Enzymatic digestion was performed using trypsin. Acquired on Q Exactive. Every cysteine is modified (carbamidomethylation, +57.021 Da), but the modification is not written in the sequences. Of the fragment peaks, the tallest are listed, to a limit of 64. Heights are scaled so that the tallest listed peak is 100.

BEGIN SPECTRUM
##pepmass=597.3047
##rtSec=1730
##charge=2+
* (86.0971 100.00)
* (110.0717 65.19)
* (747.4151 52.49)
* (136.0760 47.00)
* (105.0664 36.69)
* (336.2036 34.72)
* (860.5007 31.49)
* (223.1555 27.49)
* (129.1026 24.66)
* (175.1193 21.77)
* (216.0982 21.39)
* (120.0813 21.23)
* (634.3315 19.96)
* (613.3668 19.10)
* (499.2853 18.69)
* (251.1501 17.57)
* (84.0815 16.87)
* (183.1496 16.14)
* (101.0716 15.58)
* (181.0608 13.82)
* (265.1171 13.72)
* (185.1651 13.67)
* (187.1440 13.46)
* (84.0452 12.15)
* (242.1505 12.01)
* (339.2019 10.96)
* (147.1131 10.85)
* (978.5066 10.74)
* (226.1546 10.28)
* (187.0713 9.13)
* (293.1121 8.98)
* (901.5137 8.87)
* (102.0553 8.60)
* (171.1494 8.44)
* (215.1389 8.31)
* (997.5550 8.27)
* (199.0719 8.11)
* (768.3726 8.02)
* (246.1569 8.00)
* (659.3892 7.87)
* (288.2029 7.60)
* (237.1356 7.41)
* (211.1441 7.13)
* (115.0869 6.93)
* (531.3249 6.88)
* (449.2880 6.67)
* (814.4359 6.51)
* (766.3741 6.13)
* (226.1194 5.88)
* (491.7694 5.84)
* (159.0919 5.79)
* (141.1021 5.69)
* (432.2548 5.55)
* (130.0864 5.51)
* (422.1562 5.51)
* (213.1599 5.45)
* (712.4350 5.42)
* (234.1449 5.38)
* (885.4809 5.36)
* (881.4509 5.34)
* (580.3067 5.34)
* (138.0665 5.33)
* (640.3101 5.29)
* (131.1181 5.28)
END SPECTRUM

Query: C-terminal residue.
K, lysine.

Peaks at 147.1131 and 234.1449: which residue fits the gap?
The gap is 87.0318, which matches serine (S), residue mass 87.0320.

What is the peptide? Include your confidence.
- SQPLQFMQSK - 99%

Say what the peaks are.
84.0452  imm. Q-NH3
84.0815  imm. K-NH3
86.0971  imm. L/I
101.0716  imm. Q
120.0813  imm. F
129.1026  y1-H2O
130.0864  y1-NH3
147.1131  y1
199.0719  b2-NH3
216.0982  b2
234.1449  y2
339.2019  int(QPL)
640.3101  y5
768.3726  y6
881.4509  y7
978.5066  y8

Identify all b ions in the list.
b2.

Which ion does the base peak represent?
Ion: imm. L/I. m/z: 86.0971. Corresponds to the immonium ion of leucine or isoleucine.

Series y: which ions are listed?
y1, y2, y5, y6, y7 and y8.